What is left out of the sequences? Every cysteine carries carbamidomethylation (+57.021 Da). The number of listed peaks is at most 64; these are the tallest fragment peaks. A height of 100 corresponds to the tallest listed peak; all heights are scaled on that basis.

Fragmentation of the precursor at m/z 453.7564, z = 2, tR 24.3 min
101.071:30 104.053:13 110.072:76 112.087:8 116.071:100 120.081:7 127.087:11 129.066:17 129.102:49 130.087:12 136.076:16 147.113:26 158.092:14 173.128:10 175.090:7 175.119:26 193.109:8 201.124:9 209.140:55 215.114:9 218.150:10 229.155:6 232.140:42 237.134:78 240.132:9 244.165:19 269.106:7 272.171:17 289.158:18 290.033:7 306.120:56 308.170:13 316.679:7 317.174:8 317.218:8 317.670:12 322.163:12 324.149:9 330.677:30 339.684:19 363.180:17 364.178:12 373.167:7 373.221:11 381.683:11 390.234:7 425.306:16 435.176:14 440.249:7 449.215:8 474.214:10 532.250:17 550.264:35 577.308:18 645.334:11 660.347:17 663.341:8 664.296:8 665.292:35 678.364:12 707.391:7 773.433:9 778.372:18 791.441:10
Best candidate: KPVDHTLP 0.90
Molecular formula: C41H67N11O12
Mass error: +1.3 ppm
Share of listed intensity explained: 31%
Precursor neutral mass: 905.498 Da
Order not fixed by the main ion series: K1-D4
Identified fragments: imm(H) 110.072, y1 116.071, y2 229.155, b5²⁺ 289.158, b6-H2O²⁺ 330.677, b6²⁺ 339.684, b4 440.249, int PVDH 449.215, int PVDHT 550.264, b5 577.308, b6-H2O 660.347, y6-H2O 663.341, b6 678.364, b7-H2O 773.433, b7 791.441

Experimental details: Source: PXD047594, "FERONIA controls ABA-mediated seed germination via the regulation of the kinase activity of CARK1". Species of origin: Arabidopsis thaliana. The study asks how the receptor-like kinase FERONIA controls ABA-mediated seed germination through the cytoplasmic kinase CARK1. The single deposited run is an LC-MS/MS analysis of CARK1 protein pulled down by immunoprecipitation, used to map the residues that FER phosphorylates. The sample: material: immunoprecipitated protein; extract: immunoprecipitation, tryptic digest. The protein sample was treated with trypsin for digestion. For these measurements the instrument was Q Exactive HF and fragmentation was done by HCD.